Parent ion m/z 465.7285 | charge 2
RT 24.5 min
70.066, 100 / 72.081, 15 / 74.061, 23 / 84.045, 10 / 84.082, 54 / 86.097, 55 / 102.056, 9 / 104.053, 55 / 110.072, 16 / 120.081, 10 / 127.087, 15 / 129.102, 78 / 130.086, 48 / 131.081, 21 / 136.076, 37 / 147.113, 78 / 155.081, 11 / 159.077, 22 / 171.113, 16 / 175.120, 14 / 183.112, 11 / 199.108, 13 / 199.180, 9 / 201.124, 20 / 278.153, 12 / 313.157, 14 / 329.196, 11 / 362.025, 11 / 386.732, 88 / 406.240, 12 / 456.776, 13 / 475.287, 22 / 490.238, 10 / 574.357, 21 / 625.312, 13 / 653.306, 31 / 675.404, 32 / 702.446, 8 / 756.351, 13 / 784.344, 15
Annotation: 147.113 y_1 +K; 278.153 y_2 +M; 490.238 b_4; 653.306 b_5 +Y; 784.344 b_6 +M; 129.102 y_1-H2O; 130.086 y_1-NH3; 625.312 a_5; 756.351 a_6; 84.045 Imm-E-H2O; 84.082 Imm-K-NH3; 102.056 Imm-E; 104.053 Imm-M; 120.081 Imm-F; 136.076 Imm-Y
Matches:
1) GREFYMK | 0.75
2) anything else | 0.25

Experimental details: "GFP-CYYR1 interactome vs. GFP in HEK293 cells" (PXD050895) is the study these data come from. Sample: Homo sapiens. Experimental condition: strain: HEK293; material: cell lysate; extract: GFP-Trap affinity pull-down. The peptides result from digestion with trypsin. How were the spectra acquired? On Q Exactive HF-X, using HCD.